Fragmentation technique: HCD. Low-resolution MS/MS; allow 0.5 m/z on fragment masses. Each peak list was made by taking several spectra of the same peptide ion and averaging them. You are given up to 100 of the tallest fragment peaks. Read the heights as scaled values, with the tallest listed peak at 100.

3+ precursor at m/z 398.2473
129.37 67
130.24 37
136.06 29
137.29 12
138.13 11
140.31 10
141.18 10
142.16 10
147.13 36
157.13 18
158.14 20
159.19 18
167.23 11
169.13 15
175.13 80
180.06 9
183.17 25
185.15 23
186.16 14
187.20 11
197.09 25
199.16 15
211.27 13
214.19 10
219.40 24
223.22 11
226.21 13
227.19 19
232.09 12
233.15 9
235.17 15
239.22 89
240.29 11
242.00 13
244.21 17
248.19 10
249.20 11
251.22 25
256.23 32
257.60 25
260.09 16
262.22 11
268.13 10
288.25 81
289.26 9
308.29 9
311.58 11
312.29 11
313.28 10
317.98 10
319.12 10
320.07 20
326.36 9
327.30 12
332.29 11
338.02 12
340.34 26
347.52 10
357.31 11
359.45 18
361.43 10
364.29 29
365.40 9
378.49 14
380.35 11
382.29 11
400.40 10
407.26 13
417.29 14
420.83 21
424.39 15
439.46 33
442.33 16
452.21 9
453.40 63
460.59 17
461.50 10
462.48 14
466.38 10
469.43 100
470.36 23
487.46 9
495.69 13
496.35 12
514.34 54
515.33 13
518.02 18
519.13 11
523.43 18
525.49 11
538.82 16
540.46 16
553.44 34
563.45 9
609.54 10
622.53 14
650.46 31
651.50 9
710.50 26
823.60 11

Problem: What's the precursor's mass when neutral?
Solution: 1191.720 Da. Working: subtract the proton mass 1.00728 from the m/z, then multiply by 3.

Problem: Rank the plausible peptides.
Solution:
  VRPLGRPEIR	confident, 99%

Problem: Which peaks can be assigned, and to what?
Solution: 469.43 y8 2+; 239.22 b2-NH3; 288.25 y2; 175.13 y1; 453.40 b8 2+; 514.34 y4; 256.23 b2; 364.29 y6 2+; 340.34 b6 2+ or b9 3+; 420.83 y7 2+; 523.43 b5; 417.29 y3; 515.33 y4 isotope; 262.22 b5 2+; 466.38 b4

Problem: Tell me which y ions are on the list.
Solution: y1, y2, y3, y4, y6, y7 and y8.

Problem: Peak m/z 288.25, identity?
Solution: At m/z 288.25 the ion is y2, which denotes the last 2 residues (IR), charge 1+.